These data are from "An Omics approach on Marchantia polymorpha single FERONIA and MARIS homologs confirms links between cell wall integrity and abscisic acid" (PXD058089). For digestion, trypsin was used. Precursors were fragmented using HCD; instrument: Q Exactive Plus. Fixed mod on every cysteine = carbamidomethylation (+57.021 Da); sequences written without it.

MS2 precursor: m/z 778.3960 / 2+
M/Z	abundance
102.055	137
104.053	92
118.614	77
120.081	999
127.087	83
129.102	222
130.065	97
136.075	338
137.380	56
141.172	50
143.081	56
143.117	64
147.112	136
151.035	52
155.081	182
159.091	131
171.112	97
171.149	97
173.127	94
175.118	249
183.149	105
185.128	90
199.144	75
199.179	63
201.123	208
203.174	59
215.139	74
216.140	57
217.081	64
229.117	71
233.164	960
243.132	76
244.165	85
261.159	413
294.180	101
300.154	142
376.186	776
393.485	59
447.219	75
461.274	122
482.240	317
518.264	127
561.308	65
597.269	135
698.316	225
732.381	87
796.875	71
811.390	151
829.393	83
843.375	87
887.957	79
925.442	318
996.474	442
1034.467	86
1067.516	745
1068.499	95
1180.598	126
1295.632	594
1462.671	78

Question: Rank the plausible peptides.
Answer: FIDIAANLTDGMFK
Assignment confidence: almost certain, 99%
Next best: nothing close

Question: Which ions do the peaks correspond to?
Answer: imm(M) (104.053); imm(F) (120.081); y1-H2O (129.102); internal AA (143.081); y1 (147.112); internal IA (185.128); internal ID-CO (201.123); internal LT (215.139); internal TD (217.081); internal ID (229.117); a2 (233.164); b2 (261.159); y2 (294.180); internal DIA (300.154); b3 (376.186); y4 (482.240); y5 (597.269); y6 (698.316); y8 (925.442); y9 (996.474); y10 (1067.516); y11 (1180.598); y12 (1295.632)